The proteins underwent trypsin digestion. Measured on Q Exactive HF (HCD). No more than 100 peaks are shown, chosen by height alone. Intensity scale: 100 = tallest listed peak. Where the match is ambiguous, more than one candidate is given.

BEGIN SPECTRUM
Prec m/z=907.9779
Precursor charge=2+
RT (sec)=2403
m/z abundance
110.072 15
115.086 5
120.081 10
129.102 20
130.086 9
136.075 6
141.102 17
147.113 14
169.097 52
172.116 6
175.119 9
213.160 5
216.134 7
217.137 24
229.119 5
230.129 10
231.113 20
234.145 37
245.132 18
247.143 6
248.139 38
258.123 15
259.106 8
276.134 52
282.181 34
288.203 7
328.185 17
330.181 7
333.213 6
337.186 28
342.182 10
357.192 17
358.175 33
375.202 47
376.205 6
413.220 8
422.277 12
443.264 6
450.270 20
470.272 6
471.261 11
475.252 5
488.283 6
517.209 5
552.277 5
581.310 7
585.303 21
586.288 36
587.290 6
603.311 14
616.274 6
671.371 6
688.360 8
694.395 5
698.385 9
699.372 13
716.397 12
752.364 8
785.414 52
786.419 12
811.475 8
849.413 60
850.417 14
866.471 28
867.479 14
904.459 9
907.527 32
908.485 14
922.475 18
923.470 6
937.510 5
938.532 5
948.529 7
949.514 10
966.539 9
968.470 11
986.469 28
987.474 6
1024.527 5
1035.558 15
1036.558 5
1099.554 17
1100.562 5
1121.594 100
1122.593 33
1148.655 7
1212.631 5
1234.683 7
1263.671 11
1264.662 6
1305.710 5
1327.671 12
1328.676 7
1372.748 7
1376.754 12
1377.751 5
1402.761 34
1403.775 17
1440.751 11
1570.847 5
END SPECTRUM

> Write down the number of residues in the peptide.
The peptide has 16 residues.

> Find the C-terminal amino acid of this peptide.
Lysine, written K.

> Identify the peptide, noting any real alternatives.
QFVLDIIHPSM[Oxidation]ANVSK
P(correct): 0.99

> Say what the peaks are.
y8 849.413, b2 276.134, y8-64 785.414, b3 375.202, a2 248.139, y2 234.145, b5-17 586.288, b3-17 358.175, y9 986.469, b5-18 585.303, y1-18 129.102, y9-64 922.475, b3-18 357.192, y10 1099.554, int VLD 328.185, y10-64 1035.558, imm H 110.072, b2-18 258.123, y8 13C 850.417, y1 147.113, b5 603.311, b6-17 699.372, b6 716.397, y8-64 13C 786.419, y12 1327.671, y13-64 1376.754, b4-17 471.261, y12-64 1263.671, y9-18 968.470, y13 1440.751, b8-17 949.514, imm F 120.081, y1-17 130.086, b8 966.539, b6-18 698.385, y7 752.364, y7-64 688.360, b2-17 259.106, b7-18 811.475, b8-18 948.529, y12 13C 1328.676, y2-18 216.134, y9 13C 987.474, b4-18 470.272, y9-64 13C 923.470, b3 13C 376.205, int PSM[Oxidation]ANV 616.274, y3 333.213, int FV 247.143, b4 488.283, b5-17 13C 587.290, y10 13C 1100.562, y11 1212.631, y13-64 13C 1377.751, y10-64 13C 1036.558, int VL 213.160, int LD 229.119, int PSM[Oxidation]AN 517.209, int FVLD 475.252

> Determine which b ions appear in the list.
b2, b3, b4, b5, b6 and b8.

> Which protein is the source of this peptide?
40S ribosomal protein S24 (PCOR1329_LOCUS54026, A0ABN9V2P3, Prorocentrum cordatum), residues 21 to 36 (not unique: other genes encoding it, 1).

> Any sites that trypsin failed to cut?
No missed cleavages.